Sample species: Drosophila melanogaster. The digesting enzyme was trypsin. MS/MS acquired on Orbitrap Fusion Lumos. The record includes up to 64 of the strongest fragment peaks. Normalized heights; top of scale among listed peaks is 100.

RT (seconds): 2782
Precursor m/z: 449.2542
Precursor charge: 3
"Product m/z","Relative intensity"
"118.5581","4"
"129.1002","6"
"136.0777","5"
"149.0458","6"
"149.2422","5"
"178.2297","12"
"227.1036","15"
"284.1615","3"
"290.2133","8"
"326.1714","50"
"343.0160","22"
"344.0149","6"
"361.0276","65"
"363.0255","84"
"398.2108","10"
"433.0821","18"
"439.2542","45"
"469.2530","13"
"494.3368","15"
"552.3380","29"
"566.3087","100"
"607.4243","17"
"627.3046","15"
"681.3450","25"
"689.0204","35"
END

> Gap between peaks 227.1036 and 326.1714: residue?
The gap comes to 99.0678. The residue that fits is valine (V), residue mass 99.0684.

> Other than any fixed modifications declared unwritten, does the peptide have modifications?
Modifications to report: none.

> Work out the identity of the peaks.
mz,ion
566.3087,y5
326.1714,b3
439.2542,b4
552.3380,b5
681.3450,y6
227.1036,b2
469.2530,y4
398.2108,y3

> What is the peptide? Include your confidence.
PEVIIIDPANHK [99%]

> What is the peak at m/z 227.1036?
The ion b2 gives the peak at m/z 227.1036; it corresponds to the first 2 residues (PE), charge 1+.

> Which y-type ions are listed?
y3, y4, y5 and y6.

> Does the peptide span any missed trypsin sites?
None were missed.

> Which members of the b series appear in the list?
b2, b3, b4 and b5.